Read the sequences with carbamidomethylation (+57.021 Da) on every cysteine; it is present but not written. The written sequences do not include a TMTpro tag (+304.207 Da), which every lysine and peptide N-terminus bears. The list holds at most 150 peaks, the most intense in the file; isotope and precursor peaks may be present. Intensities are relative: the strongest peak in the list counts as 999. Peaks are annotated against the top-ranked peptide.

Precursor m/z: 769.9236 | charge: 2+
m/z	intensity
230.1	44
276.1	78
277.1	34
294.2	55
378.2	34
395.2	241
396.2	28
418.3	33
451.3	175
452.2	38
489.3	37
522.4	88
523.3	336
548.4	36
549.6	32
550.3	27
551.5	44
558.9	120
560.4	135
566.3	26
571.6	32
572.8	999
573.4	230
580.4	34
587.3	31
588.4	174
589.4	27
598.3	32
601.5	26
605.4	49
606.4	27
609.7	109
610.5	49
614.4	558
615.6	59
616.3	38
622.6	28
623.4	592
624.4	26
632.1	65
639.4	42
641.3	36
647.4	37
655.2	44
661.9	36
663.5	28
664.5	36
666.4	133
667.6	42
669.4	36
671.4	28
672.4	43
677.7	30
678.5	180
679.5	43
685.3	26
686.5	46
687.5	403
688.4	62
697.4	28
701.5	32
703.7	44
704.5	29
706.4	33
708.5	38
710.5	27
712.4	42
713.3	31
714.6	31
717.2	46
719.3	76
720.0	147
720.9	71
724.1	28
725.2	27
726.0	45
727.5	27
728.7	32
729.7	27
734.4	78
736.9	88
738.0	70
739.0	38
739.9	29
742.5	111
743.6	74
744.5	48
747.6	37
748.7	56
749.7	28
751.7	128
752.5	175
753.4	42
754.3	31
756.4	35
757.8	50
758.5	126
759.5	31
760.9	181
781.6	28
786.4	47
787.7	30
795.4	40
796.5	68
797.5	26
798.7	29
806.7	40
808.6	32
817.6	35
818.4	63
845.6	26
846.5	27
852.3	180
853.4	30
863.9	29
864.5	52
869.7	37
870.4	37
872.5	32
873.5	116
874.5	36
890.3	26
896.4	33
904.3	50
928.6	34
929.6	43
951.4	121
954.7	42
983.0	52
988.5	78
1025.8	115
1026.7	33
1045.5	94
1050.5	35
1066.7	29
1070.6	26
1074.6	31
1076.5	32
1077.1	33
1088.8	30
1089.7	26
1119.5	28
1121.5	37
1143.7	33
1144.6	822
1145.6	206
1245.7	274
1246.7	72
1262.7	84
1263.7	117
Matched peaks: y(2) +QF 294.2, y(3) +T 395.2, y(6) +DGV 666.4, y(8) +AD 852.3, y(9) +V 951.4, y(10) +V 1050.5, y(11) +A 1121.5, b(1) +L 418.3, b(2) +A 489.3, b(3) +V 588.4, b(4) +V 687.5, b(5) +A 758.5, b(6) +D 873.5, b(7) +D 988.5, b(8) +G 1045.5, b(9) +V 1144.6, b(10) +T 1245.7, y(2)-H2O 276.1, b(4)-H2O 669.4, a(3) 560.4, p-H2O(2+) 760.9, y(3) 13C 396.2, b(3) 13C 589.4, y(6) 13C 667.6, b(4) 13C 688.4, b(5) 13C 759.5, y(8) 13C 853.4, b(6) 13C 874.5, b(9) 13C 1145.6, b(10) 13C 1246.7
ID: LAVVADDGVTQF
Match confidence: very strong, 99%
Monoisotopic mass: 1537.8313 Da | Matched intensity: 32% | Bonds covered: 10 of 11 | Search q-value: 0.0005 | Observed mass: 1537.833 Da | Cleavage: one end was not made by the enzyme

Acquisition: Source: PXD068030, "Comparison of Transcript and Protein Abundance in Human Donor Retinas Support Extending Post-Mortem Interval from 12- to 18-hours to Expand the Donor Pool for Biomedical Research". This sample is of Homo sapiens origin. Conditions of this sample: material: retina (macular punch inferior to fovea); mixed in multiplex: post-mortem interval 12 h and 18 h, 7 donors; fraction: high pH fraction 21% acetonitrile. Protease used: trypsin. The mass spectrometer used was Orbitrap Eclipse, with CID as the fragmentation method. Low-resolution MS/MS; allow 0.5 m/z on fragment masses.